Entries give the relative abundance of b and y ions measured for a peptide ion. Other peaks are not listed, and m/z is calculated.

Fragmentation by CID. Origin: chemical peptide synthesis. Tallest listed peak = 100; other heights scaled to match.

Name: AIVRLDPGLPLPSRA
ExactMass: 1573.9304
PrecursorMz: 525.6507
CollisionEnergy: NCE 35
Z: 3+
mz_array: [167.098, 185.128, 215.624, 246.156, 272.166, 277.195, 284.197, 320.692, 333.188, 377.235, 383.235, 405.745, 411.745, 430.241, 440.298, 454.272, 468.287, 511.785, 516.814, 543.325, 553.382, 568.327, 573.356, 621.882, 640.378, 646.378, 665.398, 668.409, 695.912, 743.449, 752.454, 753.462, 765.462, 810.483, 822.483, 907.536, 935.567, 1022.563, 1032.620, 1145.704, 1242.757]
intensity_array: [1, 1, 1, 1, 1, 1, 1, 92, 1, 2, 1, 1, 5, 47, 2, 14, 100, 3, 14, 3, 1, 1, 17, 1, 51, 1, 1, 3, 2, 2, 1, 1, 1, 1, 8, 1, 56, 1, 1, 1, 1]
assignment: ["y3++", "b2", "y4++", "y2", "y5++", "b5++", "b3", "y6++", "y3", "y7++", "b7++", "y8++", "b8++", "y4", "b4", "y9++", "b9++", "y10++", "b10++", "y5", "b5", "y11++", "b11++", "b12++", "y6", "y12++", "b13++", "b6", "y13++", "b14++", "y14++", "y7", "b7", "y8", "b8", "y9", "b9", "y10", "b10", "b11", "b12"]

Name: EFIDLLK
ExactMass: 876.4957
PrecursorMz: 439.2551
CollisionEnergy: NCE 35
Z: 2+
mz_array: [147.113, 260.197, 277.118, 301.200, 373.281, 390.202, 488.308, 505.229, 601.392, 618.313, 731.397, 748.460]
intensity_array: [14, 41, 1, 4, 33, 1, 100, 1, 29, 1, 1, 1]
assignment: ["y1", "y2", "b2", "y5++", "y3", "b3", "y4", "b4", "y5", "b5", "b6", "y6"]

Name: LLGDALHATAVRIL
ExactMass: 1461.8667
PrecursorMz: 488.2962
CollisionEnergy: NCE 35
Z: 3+
mz_array: [201.147, 227.175, 245.186, 250.681, 284.197, 286.200, 336.724, 360.706, 372.242, 396.224, 399.224, 401.287, 440.772, 446.748, 470.261, 482.267, 497.314, 500.355, 531.801, 532.832, 571.393, 583.345, 590.346, 609.851, 618.857, 666.393, 672.440, 675.399, 720.404, 743.477, 791.441, 880.536, 892.489, 963.526, 993.620]
intensity_array: [1, 6, 1, 1, 1, 1, 1, 1, 1, 1, 1, 1, 1, 1, 1, 1, 1, 1, 1, 1, 1, 1, 1, 4, 100, 1, 1, 6, 1, 1, 1, 1, 1, 1, 1]
assignment: ["y3++", "b2", "y2", "y4++", "b3", "y5++", "y6++", "b7++", "y7++", "b8++", "b4", "y3", "y8++", "b9++", "b5", "b10++", "y9++", "y4", "b11++", "y10++", "y5", "b6", "y11++", "b12++", "y12++", "b13++", "y6", "y13++", "b7", "y7", "b8", "y8", "b9", "b10", "y9"]

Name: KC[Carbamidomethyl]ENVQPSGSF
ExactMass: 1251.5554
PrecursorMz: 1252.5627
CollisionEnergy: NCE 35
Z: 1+
mz_array: [397.172, 418.175, 494.225, 532.218, 622.283, 631.287, 721.352, 759.345, 835.394, 856.398, 943.430, 964.437, 1000.452, 1087.484, 1124.468]
intensity_array: [1, 2, 23, 5, 13, 27, 1, 100, 4, 6, 16, 3, 18, 48, 9]
assignment: ["y4", "b3", "y5", "b4", "y6", "b5", "y7", "b6", "y8", "b7", "b8", "y9", "b9", "b10", "y10"]

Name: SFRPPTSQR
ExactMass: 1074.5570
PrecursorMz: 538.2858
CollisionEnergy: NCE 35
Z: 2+
mz_array: [175.119, 235.108, 246.132, 293.161, 294.659, 303.178, 343.185, 343.685, 390.210, 391.209, 421.236, 451.230, 488.262, 491.257, 585.314, 588.310, 685.363, 686.362, 773.394, 841.464, 901.453]
intensity_array: [10, 12, 1, 1, 2, 5, 13, 13, 2, 50, 5, 1, 2, 2, 1, 7, 100, 30, 4, 1, 13]
assignment: ["y1", "b2", "y4++", "b5++", "y5++", "y2", "y6++", "b6++", "y3", "b3", "y7++", "b8++", "b4", "y4", "b5", "y5", "y6", "b6", "b7", "y7", "b8"]

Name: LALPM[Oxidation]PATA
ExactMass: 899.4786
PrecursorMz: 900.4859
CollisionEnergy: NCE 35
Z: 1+
mz_array: [298.213, 359.193, 395.265, 506.228, 542.301, 603.281, 639.353, 710.391, 716.365, 787.402, 811.438]
intensity_array: [1, 14, 2, 1, 17, 100, 1, 14, 16, 3, 89]
assignment: ["b3", "y4", "b4", "y5", "b5", "y6", "b6", "b7", "y7", "y8", "b8"]

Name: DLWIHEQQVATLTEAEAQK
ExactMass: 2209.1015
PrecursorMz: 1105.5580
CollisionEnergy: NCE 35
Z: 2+
mz_array: [346.208, 415.198, 475.251, 495.759, 528.282, 546.288, 610.807, 661.330, 665.341, 675.331, 708.870, 773.391, 776.378, 794.383, 841.921, 868.436, 889.463, 898.463, 922.442, 932.957, 968.476, 990.510, 991.503, 1032.505, 1048.045, 1050.500, 1061.547, 1149.569, 1160.616, 1220.606, 1288.674, 1321.654, 1416.733, 1434.738, 1535.785, 1545.776, 1664.828, 1682.834, 1735.865, 1864.908, 1935.945]
intensity_array: [6, 17, 7, 1, 6, 15, 1, 1, 20, 15, 4, 1, 55, 42, 68, 4, 39, 40, 30, 4, 2, 53, 34, 7, 50, 45, 94, 69, 43, 56, 35, 17, 100, 26, 16, 67, 20, 74, 15, 27, 15]
assignment: ["y3", "b3", "y4", "y9++", "b4", "y5", "b10++", "b11++", "b5", "y6", "y13++", "y14++", "y7", "b6", "y15++", "b15++", "y8", "y16++", "b7", "b16++", "b17++", "y9", "y17++", "b18++", "y18++", "b8", "y10", "b9", "y11", "b10", "y12", "b11", "y13", "b12", "b13", "y14", "b14", "y15", "b15", "b16", "b17"]

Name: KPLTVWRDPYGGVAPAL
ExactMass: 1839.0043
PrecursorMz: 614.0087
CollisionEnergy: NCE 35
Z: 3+
mz_array: [203.139, 226.155, 270.181, 300.192, 339.239, 363.221, 371.229, 440.287, 441.271, 470.297, 498.785, 527.319, 539.355, 547.311, 558.296, 584.340, 628.843, 651.336, 685.864, 725.434, 735.399, 747.404, 751.394, 770.917, 819.444, 844.456, 854.962, 881.536, 959.483, 996.562, 1093.615]
intensity_array: [1, 1, 1, 16, 1, 1, 3, 1, 1, 1, 1, 1, 1, 11, 1, 1, 1, 1, 1, 1, 12, 1, 1, 100, 1, 1, 52, 1, 1, 1, 1]
assignment: ["y2", "b2", "b5++", "y3", "b3", "b6++", "y4", "b4", "b7++", "y5", "b8++", "y6", "b5", "b9++", "y11++", "y7", "b10++", "y12++", "b12++", "b6", "b13++", "y8", "y14++", "b14++", "b15++", "y9", "b16++", "b7", "y10", "b8", "b9"]

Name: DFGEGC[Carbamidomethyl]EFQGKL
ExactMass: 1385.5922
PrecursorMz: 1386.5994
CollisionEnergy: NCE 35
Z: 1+
mz_array: [445.277, 449.167, 506.188, 592.345, 666.219, 721.388, 795.261, 881.419, 938.440, 942.330, 1067.483, 1070.388, 1124.504, 1127.410, 1255.505, 1271.573]
intensity_array: [3, 1, 1, 12, 2, 4, 9, 4, 33, 20, 6, 23, 30, 14, 15, 100]
assignment: ["y4", "b4", "b5", "y5", "b6", "y6", "b7", "y7", "y8", "b8", "y9", "b9", "y10", "b10", "b11", "y11"]